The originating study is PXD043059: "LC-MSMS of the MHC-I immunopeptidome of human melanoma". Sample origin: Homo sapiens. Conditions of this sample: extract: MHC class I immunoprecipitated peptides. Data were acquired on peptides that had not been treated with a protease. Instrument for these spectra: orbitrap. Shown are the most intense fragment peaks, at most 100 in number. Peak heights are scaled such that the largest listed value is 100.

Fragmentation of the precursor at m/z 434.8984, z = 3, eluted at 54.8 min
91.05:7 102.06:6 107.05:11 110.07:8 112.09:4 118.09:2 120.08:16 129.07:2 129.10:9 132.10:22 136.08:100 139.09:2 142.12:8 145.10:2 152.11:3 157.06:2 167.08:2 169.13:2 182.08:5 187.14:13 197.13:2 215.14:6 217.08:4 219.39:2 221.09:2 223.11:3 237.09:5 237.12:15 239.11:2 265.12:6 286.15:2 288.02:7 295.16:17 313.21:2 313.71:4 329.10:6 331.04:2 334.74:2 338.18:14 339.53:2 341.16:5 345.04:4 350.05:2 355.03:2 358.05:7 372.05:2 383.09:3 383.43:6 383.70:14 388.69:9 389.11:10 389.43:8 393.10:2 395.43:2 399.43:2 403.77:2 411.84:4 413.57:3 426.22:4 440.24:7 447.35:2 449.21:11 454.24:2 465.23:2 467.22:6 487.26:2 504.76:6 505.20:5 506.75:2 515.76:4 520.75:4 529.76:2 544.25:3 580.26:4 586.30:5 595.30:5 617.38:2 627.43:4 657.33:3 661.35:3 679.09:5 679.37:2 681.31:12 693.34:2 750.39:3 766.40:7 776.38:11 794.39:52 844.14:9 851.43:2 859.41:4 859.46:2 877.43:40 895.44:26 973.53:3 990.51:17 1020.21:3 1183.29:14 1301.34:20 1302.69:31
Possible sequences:
#1 LTDNGRHITYL (prob. 0.99)
Calculated monoisotopic mass: 1301.6728 Da | Error: +0.4 ppm | Explained intensity: 43% | Cleavages seen: 8 of 10 | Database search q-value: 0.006
Peak identities: y1 +L (132.10), y2 +Y (295.16), y8 (973.53), y8^2 (487.26), y10^2 +TD (595.30), b2 +LT (215.14), b6 (657.33), b7 +H (794.39), b8^2 +I (454.24), b9^2 +T (504.76), b10^2 +Y (586.30), b2-18 (197.13), b7-18 (776.38), b7-18^2 (388.69), b9-18 (990.51), a2 (187.14), a7 (766.40), prec (1302.69), internal-NGRH (465.23), Imm-H (110.07), Imm-R-17 (112.09), Imm-Y (136.08)